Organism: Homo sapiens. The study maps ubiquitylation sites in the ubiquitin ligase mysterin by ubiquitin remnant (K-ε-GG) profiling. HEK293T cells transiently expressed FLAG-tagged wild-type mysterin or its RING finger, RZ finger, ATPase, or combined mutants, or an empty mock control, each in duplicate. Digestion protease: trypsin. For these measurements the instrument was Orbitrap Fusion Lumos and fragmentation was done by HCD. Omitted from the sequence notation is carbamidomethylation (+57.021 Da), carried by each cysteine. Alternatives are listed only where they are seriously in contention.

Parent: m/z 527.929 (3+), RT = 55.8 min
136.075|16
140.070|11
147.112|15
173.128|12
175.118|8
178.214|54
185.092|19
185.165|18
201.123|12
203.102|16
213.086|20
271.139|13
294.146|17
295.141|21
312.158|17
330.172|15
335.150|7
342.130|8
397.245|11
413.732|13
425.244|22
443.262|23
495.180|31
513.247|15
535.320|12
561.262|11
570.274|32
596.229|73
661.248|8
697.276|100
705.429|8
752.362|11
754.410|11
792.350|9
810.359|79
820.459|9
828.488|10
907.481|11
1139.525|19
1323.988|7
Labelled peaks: y1 +R (175.12), y2 +C (335.15), y3 +C (495.18), y4 +T (596.23), y5 +T (697.28), y6 +L (810.36), y8 +SK[+114.0429] (1139.53), y8^2+ (570.27), b3 +ETV (330.17), b7^2+ (443.26), y6-H2O (792.35), y8-H2O^2+ (561.26), b2-H2O (213.09), b3-H2O (312.16), b4-H2O (425.24), b6-H2O (754.41), a2 (203.10), int(TV-CO) (173.13), int(TV) (201.12)
Ranking: {"ETVISK[+114.0429]LTTCCR": "99%"}
Modifications: a diglycine remnant of ubiquitin on K6 | Chemical formula: C63H112N20O23S2 | Calculated mass: 1580.7651 Da | Intensity explained: 63% | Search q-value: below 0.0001 | Protein match: Cation-independent mannose-6-phosphate receptor (IGF2R, P11717) | Species: Homo sapiens | Precursor neutral mass: 1580.765 Da | Residues the ladder does not order: E1-V3, S5-K6